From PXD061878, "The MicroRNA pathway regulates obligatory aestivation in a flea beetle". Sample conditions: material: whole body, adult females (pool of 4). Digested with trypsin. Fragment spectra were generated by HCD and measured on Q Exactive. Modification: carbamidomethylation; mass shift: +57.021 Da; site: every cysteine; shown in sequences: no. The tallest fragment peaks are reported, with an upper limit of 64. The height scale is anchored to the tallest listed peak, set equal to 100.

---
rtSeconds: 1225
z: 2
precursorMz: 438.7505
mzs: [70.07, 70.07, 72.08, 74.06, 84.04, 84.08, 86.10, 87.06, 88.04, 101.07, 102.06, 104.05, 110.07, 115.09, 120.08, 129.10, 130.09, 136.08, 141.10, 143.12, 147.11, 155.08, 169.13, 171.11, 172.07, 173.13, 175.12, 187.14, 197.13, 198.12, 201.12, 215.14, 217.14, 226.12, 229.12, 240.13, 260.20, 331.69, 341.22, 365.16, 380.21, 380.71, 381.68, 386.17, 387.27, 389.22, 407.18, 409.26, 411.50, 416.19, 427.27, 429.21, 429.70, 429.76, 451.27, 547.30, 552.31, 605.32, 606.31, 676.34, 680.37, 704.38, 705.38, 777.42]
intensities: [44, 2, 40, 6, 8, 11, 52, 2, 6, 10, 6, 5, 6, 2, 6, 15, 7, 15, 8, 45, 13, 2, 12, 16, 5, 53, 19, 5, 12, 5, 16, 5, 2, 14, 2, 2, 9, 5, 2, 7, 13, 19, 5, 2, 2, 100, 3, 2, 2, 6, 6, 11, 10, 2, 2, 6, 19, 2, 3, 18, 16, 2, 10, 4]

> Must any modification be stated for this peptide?
The answer is no.

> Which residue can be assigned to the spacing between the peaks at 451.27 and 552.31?
Between the peaks lies a gap of 101.04, matching threonine (T), for which the residue mass is 101.05.

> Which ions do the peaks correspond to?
[(175.12, "y_1 +R"), (451.27, "y_3 +YL"), (552.31, "y_4 +T"), (680.37, "y_5 +Q"), (777.42, "y_6 +P"), (389.22, "y_6^2"), (197.13, "b_2 +VP"), (331.69, "y_5-H2O^2"), (380.21, "y_6-H2O^2"), (380.71, "y_6-NH3^2"), (169.13, "a_2"), (198.12, "int PQ-CO"), (226.12, "int PQ"), (70.07, "imm. P"), (72.08, "imm. V"), (74.06, "imm. T"), (84.04, "imm. Q-NH3"), (86.10, "imm. L/I"), (101.07, "imm. Q"), (136.08, "imm. Y")]

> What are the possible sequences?
VPQTYLR (fairly confident)

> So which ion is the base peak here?
The peak at m/z 389.22 is y_6^2: the last 6 residues (PQTYLR), charge 2+.

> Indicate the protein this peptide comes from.
Large ribosomal subunit protein bL21m (PSYICH_LOCUS1884, A0A9P0G8A8), residues 170 to 176.

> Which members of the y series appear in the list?
y1, y3, y4, y5 and y6.